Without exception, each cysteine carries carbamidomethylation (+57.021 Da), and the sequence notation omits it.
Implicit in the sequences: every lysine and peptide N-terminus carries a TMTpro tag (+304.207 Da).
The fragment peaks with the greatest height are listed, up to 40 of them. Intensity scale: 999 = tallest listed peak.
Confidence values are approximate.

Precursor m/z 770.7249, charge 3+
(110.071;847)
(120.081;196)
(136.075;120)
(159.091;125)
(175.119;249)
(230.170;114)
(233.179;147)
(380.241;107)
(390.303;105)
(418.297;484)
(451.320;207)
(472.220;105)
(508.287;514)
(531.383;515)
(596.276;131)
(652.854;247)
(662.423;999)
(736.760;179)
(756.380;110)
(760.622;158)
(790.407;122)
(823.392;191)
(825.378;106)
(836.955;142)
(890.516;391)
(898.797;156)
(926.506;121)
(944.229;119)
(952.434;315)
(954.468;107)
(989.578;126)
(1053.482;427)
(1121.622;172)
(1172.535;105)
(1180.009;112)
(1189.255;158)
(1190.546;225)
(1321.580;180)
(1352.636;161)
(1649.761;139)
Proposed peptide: IIMPMVMHTEAEDVSFR
Chance of being right: 0.99
Modified residues: only the fixed ones
Calculated mass: 2309.1543 Da
Precursor mass error: -0.6 ppm
Cleavages seen: 11 of 16
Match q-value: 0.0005
Taxon: Homo sapiens
Order not fixed by the main ion series: P4-M5, A11-D13, V14-F16
Fragment annotation: immonium H at 110.071, immonium F at 120.081, y1 at 175.119, a1 at 390.303, b1 at 418.297, y4 at 508.287, b2 at 531.383, b3 at 662.423, y7 at 823.392, b5 at 890.516, y8 at 952.434, b6 at 989.578, y9 at 1053.482, y10-H2O at 1172.535, y10 at 1190.546, y11 at 1321.580

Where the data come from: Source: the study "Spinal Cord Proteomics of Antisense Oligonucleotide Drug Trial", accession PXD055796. Sample source (organism): Homo sapiens. Sample details: run type: fraction series; material: spinal cord tissue; extract: high-pH reversed-phase peptide fraction; fraction: 06. Enzyme used for proteolysis: trypsin. Instrument: Orbitrap Astral, HCD.